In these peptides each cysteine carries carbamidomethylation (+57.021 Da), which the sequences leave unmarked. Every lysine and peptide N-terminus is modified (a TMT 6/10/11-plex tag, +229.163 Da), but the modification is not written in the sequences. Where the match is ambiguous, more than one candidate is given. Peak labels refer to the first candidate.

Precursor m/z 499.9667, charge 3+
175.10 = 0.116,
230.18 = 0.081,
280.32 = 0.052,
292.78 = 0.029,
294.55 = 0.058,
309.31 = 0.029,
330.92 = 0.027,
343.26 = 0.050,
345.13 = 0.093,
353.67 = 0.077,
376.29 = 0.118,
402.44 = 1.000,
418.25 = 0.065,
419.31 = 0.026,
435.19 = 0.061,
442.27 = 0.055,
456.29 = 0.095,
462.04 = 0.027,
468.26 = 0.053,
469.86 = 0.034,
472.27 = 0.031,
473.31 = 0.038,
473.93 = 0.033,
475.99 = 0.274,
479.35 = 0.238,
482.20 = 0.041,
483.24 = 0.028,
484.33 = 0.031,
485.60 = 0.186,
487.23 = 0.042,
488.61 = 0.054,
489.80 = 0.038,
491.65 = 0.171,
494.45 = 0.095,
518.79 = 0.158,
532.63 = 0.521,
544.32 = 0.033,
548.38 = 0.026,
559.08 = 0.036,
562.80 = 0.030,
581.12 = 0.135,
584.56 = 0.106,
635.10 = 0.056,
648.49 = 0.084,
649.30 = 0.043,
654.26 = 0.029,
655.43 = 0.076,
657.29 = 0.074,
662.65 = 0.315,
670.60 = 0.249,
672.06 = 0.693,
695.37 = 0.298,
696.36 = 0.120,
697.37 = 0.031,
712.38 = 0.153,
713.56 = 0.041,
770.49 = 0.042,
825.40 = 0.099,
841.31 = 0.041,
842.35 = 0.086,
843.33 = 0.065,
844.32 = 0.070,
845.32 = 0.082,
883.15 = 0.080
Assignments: 402.44 (b_3 2+), 532.63 (b_5 2+), 662.65 (b_7 2+), 695.37 (y_5), 475.99 (b_4 2+), 670.60 (b_2-H2O), 581.12 (b_6 2+), 696.36 (y_5 isotope), 175.10 (y_1), 456.29 (y_7 2+), 345.13 (b_2 2+), 418.25 (y_3-NH3), 435.19 (y_3), 548.38 (y_4)
Top candidate: KTDFIPYR
How sure: near certain
Mods: only the fixed ones
Elemental formula: C65[13C]8H114N14[15N]2O17
Monoisotopic mass: 1496.8757 Da
Explained intensity: 46%
Neutral mass: 1496.878 Da
Residues whose order the peaks leave open: none

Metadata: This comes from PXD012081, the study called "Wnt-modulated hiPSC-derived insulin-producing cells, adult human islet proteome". The sample originates from Homo sapiens. Conditions of this sample: run type: fraction series; material: hiPSC-derived pancreatic endocrine cells and adult pancreatic islets (mixed in TMT pool); extract: basic pH reversed-phase peptide fraction. The enzyme used for digestion was trypsin. MS instrument: Orbitrap Fusion | fragmentation: CID. Fragment m/z values are accurate only to about 0.5.